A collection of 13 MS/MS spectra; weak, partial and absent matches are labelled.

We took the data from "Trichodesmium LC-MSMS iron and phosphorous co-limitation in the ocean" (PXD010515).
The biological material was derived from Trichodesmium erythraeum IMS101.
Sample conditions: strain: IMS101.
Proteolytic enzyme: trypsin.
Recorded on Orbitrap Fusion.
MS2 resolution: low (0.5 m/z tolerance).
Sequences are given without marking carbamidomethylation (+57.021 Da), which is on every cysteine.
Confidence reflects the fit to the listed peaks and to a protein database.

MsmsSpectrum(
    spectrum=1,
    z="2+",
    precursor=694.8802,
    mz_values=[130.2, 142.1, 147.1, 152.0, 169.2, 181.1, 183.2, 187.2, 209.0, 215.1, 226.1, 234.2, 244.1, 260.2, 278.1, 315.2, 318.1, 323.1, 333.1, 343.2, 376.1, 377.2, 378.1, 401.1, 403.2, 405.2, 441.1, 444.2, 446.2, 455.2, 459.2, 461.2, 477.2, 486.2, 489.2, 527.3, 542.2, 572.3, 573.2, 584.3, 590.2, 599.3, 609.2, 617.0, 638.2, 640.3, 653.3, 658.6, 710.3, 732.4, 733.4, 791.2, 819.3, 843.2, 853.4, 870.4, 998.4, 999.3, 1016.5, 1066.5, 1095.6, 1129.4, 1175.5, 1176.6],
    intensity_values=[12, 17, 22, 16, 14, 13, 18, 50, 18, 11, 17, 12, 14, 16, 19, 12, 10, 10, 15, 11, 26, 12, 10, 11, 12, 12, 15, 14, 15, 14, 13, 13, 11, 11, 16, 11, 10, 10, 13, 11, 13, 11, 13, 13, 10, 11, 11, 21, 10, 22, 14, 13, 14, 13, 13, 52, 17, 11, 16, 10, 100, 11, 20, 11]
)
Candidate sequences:
  HANYIGSTTALLK (confidence 0.99)
Peaks accounted for: 147.1: y1, 209.0: b2, 998.4: b10-H2O, 1016.5: b10, 260.2: y2, 733.4: y7, 444.2: y4, 181.1: a2, 599.3: b5, 527.3: y5-H2O, 486.2: b4, 999.3: b10-H2O iso1, 323.1: b3, 1066.5: y10, 638.2: b6-H2O

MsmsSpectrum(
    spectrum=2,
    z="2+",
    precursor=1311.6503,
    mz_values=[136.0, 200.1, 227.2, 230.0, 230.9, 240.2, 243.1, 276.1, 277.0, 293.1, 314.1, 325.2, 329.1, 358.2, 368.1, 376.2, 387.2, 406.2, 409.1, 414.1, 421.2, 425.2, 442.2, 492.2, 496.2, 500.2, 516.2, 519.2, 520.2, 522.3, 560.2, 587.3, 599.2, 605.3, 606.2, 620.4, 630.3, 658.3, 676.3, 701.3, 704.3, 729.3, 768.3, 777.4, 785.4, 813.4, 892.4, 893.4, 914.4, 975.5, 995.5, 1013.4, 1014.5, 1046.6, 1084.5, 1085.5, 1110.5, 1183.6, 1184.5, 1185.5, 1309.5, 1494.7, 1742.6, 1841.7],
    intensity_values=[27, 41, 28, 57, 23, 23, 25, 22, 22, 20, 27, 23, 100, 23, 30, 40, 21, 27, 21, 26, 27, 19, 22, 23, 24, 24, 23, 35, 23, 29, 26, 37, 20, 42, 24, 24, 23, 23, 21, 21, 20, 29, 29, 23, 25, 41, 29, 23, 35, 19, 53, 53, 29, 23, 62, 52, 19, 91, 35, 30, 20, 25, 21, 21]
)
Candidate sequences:
  LSAQFEHTVAVTETGVEILTQYEG (confidence 0.90)
Peaks accounted for: 1183.6: b11, 1084.5: b10, 995.5: b9-H2O, 1013.4: b9, 1085.5: b10 iso1, 813.4: b7, 914.4: b8, 519.2: a5, 1184.5: b11 iso1, 368.1: y3, 1014.5: b9 iso1, 136.0: immonium Y, 785.4: a7, 496.2: y4, 658.3: b6-H2O, 676.3: b6

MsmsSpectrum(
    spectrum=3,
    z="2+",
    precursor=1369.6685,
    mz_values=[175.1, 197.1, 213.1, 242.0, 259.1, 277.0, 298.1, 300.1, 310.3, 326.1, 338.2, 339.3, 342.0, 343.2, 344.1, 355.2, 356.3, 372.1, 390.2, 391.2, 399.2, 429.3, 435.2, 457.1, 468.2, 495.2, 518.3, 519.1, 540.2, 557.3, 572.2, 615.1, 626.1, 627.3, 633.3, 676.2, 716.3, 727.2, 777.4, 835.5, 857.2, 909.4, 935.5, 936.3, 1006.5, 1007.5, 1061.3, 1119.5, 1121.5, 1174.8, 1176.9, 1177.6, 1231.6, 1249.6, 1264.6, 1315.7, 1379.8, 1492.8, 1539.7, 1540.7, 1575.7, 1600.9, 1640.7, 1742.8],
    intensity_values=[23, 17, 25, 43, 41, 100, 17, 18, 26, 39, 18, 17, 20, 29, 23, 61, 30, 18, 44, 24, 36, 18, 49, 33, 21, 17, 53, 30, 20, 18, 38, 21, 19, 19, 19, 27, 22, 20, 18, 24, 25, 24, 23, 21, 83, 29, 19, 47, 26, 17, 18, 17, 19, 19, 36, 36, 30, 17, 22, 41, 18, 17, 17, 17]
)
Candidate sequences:
  EM[Oxidation]LLPDDEDATIIM[Oxidation]IATGTGIAPYR (confidence 0.99)
Peaks accounted for: 277.0: b2, 1006.5: y10, 435.2: y3, 1119.5: y11, 390.2: b3, 259.1: b2-H2O, 1379.8: y13, 1007.5: y10 iso1, 676.2: y6, 935.5: y9, 175.1: y1, 1249.6: y12-NH3, 1231.6: y23(2+), 338.2: y2, 372.1: b3-H2O, 777.4: y7, 1575.7: y15-H2O, 1492.8: y14

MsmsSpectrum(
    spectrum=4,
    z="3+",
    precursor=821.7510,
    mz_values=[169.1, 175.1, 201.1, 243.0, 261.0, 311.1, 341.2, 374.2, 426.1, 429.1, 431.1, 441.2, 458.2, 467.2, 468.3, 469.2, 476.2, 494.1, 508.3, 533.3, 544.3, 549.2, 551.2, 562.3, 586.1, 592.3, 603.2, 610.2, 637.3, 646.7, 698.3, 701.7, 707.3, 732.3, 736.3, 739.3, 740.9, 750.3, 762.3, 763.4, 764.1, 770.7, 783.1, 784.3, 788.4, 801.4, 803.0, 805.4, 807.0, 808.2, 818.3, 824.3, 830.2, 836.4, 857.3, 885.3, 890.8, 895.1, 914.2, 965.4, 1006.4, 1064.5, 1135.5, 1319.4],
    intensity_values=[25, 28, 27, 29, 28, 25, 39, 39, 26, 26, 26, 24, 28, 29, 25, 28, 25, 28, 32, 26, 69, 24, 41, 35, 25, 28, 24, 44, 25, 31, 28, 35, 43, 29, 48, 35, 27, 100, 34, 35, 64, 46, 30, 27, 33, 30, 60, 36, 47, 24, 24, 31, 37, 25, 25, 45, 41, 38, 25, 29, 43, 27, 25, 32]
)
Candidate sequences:
  [Gln->pyro-Glu]-QKEVAVYGVNQEAVEEAQFLTK (confidence 0.90)
Peaks accounted for: 750.3: b14(2+), 707.3: y6, 341.2: a3, 508.3: y4, 801.4: b7, 965.4: y8, 1064.5: y9, 784.3: b7-NH3, 740.9: b14-H2O(2+), 1135.5: y10, 836.4: y7

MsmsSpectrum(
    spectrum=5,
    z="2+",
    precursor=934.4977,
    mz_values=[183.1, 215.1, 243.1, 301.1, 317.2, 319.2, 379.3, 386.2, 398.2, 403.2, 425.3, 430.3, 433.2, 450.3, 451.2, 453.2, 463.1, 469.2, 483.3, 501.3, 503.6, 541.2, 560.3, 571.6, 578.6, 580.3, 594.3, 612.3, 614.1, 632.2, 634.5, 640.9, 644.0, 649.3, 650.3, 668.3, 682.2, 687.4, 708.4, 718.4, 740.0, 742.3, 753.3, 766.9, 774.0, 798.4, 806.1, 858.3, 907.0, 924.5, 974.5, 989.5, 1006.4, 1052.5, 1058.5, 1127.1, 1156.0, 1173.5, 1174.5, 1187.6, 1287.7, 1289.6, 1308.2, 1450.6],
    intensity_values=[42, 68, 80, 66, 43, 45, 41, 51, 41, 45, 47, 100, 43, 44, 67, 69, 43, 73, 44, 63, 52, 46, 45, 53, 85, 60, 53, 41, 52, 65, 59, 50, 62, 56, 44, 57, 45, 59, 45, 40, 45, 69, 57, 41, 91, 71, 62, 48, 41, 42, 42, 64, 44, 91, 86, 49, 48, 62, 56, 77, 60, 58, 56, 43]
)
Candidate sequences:
  EPLELLDEIEQELGLK (confidence 0.98)
Peaks accounted for: 430.3: y4, 1052.5: b9, 1058.5: y9, 469.2: b4, 451.2: b4-H2O, 644.0: y11(2+), 1173.5: y10, 687.4: y6, 1174.5: y10 iso1, 317.2: y3

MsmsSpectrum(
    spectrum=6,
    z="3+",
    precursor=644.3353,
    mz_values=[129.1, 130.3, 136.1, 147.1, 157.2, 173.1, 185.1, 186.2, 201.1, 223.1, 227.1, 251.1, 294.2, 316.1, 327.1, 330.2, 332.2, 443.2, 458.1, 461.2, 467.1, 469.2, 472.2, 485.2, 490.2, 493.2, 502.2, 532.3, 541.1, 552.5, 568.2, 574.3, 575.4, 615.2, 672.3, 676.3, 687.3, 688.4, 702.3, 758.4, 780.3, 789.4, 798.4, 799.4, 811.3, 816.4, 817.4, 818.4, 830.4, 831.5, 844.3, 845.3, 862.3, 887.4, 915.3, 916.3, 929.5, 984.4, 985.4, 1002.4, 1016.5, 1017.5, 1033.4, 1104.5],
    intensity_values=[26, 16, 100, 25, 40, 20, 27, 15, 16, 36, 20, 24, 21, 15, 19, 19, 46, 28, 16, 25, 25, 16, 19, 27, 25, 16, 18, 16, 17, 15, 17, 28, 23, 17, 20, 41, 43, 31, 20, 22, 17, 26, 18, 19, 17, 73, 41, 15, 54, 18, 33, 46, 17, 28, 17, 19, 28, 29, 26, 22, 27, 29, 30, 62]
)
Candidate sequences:
  M[Oxidation]SHISTGGGASLELLEGKK (confidence 0.99)
Peaks accounted for: 816.4: y7, 332.2: y3, 687.3: y6, 817.4: y7 iso1, 844.3: b9, 984.4: b11-H2O, 929.5: y8, 574.3: y5, 443.2: y4-H2O, 485.2: b4, 1016.5: y9, 129.1: y1-H2O, 147.1: y1, 461.2: y4, 1002.4: b11, 702.3: a7, 799.4: y7-NH3, 798.4: y7-H2O, 915.3: b10, 780.3: y16(2+), 458.1: b10(2+)

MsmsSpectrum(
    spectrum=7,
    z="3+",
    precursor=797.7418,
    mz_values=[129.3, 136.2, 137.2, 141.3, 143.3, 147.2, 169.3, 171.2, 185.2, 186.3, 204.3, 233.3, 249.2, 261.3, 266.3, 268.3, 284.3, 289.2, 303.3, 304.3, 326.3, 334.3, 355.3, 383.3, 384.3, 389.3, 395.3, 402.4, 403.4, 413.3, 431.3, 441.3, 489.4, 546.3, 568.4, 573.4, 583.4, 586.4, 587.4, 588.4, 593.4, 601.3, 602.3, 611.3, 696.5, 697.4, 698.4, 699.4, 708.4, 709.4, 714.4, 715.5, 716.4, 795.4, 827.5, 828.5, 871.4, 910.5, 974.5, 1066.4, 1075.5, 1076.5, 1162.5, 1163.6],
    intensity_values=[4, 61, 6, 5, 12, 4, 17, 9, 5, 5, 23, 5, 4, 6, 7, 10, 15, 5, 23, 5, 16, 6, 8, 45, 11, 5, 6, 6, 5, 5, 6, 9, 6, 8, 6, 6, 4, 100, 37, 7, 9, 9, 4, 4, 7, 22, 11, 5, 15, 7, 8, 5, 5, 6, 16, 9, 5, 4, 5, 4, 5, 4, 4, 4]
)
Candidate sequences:
  GIYPAVDPLDSTSTM[Oxidation]LQPSVVGK (confidence 0.99)
Peaks accounted for: 586.4: y6, 136.2: immonium Y, 587.4: y6 iso1, 303.3: y3, 204.3: y2, 697.4: y7-NH3, 827.5: y8, 143.3: a2, 828.5: y8 iso1, 171.2: b2, 601.3: b6, 714.4: y7, 696.5: y7-H2O, 431.3: b4, 568.4: y6-H2O, 489.4: y5, 402.4: y4, 334.3: b3, 795.4: b8-H2O, 974.5: y9, 413.3: b4-H2O, 1075.5: y10, 715.5: y7 iso1, 1076.5: y10 iso1, 147.2: y1, 602.3: b6 iso1, 583.4: b6-H2O

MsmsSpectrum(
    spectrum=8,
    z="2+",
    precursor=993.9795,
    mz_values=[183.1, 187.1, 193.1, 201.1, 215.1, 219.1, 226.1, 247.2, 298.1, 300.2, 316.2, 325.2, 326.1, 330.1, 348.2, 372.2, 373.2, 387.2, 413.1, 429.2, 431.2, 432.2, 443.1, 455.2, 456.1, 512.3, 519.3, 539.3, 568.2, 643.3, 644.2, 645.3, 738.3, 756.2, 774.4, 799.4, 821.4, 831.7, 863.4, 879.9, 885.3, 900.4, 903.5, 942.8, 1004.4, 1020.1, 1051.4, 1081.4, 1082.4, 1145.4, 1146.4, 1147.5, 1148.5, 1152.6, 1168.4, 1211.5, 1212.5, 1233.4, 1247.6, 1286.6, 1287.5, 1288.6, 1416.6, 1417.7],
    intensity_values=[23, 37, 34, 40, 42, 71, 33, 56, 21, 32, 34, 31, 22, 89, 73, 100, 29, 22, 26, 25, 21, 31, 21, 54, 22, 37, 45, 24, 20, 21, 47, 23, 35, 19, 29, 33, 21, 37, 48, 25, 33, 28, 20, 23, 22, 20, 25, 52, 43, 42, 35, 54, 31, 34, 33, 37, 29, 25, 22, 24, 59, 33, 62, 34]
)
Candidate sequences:
  FVTLTDVCSTGSSIM[Oxidation]PQK (confidence 0.90)
Peaks accounted for: 372.2: y3, 330.1: b3-H2O, 348.2: b3, 219.1: a2, 247.2: b2, 863.4: y8, 519.3: y4, 1211.5: y11, 1212.5: y11 iso1, 373.2: y3 iso1, 1051.4: y10, 443.1: b4-H2O

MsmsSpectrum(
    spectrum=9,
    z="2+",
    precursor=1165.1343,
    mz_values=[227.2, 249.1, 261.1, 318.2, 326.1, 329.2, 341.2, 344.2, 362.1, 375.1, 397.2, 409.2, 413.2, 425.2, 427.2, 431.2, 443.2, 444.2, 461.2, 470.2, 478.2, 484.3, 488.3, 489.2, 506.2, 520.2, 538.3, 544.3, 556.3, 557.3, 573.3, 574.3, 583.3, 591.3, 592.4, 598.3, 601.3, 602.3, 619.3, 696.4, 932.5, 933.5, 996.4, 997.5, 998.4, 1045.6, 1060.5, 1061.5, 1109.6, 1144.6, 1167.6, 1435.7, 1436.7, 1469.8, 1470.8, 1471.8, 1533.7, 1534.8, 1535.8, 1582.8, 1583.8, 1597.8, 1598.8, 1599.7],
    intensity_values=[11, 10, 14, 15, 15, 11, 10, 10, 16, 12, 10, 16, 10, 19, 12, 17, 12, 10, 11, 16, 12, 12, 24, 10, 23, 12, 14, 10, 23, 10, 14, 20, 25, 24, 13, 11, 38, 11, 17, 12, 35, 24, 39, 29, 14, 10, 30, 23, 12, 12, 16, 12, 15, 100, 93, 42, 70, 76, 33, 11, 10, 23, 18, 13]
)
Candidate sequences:
  LGSTFLLPVEVIPM[Oxidation]AM[Oxidation]NPVIR (confidence 0.90)
Peaks accounted for: 601.3: b6-H2O, 1060.5: y9, 591.3: a6, 488.3: b5-H2O, 1061.5: y9 iso1, 506.2: b5, 1597.8: y14, 1598.8: y14 iso1, 619.3: b6, 478.2: a5, 484.3: y4, 598.3: y5, 602.3: b6-H2O iso1, 489.2: b5-H2O iso1, 341.2: b4-H2O

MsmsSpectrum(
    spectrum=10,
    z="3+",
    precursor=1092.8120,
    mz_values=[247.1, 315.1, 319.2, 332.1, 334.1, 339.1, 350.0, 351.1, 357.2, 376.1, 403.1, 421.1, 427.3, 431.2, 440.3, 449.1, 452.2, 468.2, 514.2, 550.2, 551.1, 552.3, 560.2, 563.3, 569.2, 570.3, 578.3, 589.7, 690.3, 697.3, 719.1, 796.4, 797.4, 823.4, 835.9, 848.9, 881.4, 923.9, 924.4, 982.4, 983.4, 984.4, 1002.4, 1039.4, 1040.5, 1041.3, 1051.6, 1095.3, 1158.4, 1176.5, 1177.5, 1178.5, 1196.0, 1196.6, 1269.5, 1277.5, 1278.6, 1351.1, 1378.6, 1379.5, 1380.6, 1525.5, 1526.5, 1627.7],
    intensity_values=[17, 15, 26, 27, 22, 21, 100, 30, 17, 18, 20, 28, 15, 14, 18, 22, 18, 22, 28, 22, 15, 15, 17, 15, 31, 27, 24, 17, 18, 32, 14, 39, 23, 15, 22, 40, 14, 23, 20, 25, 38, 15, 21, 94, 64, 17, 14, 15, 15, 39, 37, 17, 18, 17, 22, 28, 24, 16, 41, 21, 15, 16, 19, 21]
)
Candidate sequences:
  SDM[Oxidation]VEYFGEQLDGYTFTTHGWVQSYGSR (confidence 0.99)
Peaks accounted for: 350.0: b3, 1039.4: y9, 1040.5: y9 iso1, 1378.6: y12, 1176.5: y10, 796.4: y7, 697.3: y6, 569.2: y5, 351.1: b3 iso1, 1277.5: y11, 421.1: a4, 332.1: b3-H2O, 319.2: y3, 982.4: y8, 578.3: b5, 1278.6: y11 iso1, 923.9: y16(2+), 797.4: y7 iso1, 550.2: a5, 449.1: b4, 1379.5: y12 iso1, 560.2: b5-H2O, 1158.4: y10-H2O, 431.2: b4-H2O

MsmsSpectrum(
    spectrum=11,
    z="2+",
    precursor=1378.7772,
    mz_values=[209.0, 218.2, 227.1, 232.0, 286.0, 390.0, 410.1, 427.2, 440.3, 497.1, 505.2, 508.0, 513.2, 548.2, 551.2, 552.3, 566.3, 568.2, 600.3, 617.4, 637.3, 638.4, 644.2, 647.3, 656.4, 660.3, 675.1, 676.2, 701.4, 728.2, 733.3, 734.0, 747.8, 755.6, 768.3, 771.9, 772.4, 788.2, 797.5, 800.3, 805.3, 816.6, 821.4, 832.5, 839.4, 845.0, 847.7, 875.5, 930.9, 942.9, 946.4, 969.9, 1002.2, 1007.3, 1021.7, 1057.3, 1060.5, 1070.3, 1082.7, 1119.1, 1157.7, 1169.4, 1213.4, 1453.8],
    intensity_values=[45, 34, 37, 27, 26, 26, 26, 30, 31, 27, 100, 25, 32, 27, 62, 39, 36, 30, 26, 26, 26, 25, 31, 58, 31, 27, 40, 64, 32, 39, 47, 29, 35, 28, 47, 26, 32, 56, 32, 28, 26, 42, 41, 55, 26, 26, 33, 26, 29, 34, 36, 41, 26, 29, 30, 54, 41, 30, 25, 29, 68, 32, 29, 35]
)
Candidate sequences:
  LSAIPEYDAVIIGSGIGGLVTATQLVAK (confidence 0.60)
Peaks accounted for: 1157.7: y12, 218.2: y2, 1082.7: y11-H2O

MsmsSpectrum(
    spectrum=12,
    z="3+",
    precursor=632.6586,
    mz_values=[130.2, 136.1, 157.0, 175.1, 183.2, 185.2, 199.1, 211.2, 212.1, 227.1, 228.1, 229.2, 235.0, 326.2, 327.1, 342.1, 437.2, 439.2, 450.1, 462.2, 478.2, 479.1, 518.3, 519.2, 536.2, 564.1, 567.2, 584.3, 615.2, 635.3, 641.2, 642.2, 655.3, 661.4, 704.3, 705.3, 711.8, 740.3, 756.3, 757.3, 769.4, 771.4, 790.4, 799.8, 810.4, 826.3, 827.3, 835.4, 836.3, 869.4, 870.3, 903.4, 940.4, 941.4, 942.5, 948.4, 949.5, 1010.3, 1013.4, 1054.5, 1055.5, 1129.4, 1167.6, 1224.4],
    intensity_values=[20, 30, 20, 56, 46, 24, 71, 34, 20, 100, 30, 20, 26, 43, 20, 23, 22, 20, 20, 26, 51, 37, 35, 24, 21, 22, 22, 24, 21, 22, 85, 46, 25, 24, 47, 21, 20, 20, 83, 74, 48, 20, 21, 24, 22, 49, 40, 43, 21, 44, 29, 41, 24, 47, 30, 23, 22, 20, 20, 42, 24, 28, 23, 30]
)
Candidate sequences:
  LLILDEATSALDYSSER (confidence 0.90)
Peaks accounted for: 227.1: b2, 641.2: y5, 756.3: y6, 199.1: a2, 175.1: y1, 478.2: y4, 642.2: y5 iso1, 869.4: y7, 835.4: y15(2+), 136.1: immonium Y, 870.3: y7 iso1, 940.4: y8, 157.0: y1-H2O

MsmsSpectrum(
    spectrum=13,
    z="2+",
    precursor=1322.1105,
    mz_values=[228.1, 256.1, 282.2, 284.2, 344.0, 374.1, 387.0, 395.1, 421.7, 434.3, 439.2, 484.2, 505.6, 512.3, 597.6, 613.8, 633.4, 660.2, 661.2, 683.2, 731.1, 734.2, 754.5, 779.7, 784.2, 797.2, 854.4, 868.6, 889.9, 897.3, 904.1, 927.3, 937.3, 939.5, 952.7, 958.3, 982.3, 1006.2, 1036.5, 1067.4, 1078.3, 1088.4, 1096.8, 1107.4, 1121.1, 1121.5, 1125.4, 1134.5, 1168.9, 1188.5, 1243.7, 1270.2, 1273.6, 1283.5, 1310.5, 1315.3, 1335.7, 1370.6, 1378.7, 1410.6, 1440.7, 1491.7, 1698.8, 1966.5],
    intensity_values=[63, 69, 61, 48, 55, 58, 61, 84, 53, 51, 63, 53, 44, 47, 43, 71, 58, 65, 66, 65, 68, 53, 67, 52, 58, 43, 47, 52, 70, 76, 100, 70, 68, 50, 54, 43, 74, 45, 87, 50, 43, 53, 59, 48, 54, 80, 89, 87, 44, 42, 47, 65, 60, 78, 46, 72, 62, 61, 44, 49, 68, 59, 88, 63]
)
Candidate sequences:
  AWM[Oxidation]SPADQPHQNFMFPEEVLPR (confidence 0.50)
  AWMSPADQPHQNFM[Oxidation]FPEEVLPR (confidence 0.05)
Peaks accounted for, taking the likeliest candidate: 982.3: b9-H2O, 660.2: b6, 484.2: y4, 1378.7: y11